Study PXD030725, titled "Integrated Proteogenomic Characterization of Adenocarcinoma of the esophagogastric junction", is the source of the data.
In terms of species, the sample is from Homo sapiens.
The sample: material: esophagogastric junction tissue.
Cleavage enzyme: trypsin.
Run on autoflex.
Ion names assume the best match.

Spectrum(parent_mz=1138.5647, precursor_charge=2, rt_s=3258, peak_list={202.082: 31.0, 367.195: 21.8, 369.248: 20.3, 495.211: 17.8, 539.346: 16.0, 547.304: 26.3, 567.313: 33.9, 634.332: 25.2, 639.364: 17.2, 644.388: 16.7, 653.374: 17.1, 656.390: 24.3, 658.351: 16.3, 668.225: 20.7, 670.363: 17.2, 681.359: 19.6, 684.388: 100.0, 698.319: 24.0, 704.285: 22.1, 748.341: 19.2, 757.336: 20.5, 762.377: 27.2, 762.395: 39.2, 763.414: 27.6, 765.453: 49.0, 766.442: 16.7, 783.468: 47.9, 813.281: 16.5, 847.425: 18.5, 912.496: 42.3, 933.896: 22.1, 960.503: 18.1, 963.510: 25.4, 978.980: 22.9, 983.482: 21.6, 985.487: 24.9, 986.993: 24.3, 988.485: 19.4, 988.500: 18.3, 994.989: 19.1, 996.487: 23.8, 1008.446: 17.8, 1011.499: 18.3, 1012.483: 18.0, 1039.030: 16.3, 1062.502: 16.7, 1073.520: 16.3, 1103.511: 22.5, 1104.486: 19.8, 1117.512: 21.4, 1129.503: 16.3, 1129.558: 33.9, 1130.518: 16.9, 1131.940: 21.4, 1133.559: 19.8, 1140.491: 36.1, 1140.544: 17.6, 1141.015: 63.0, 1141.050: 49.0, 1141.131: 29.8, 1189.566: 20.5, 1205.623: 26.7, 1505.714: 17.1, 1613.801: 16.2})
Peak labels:
547.304: y4
634.332: y5 +S
762.395: y6 +Q
994.989: y18^2
684.388: b7
783.468: b8 +V
912.496: b9 +E
1129.558: b11 +C[Carbamidomethyl]G
1073.520: y9-NH3
367.195: b4-H2O
567.313: b6-H2O
765.453: b8-H2O
Hits:
1. ISSPSLVVEC[Carbamidomethyl]GGQTVQSC[Carbamidomethyl]VIR (0.65)
Measured neutral mass: 2275.115 Da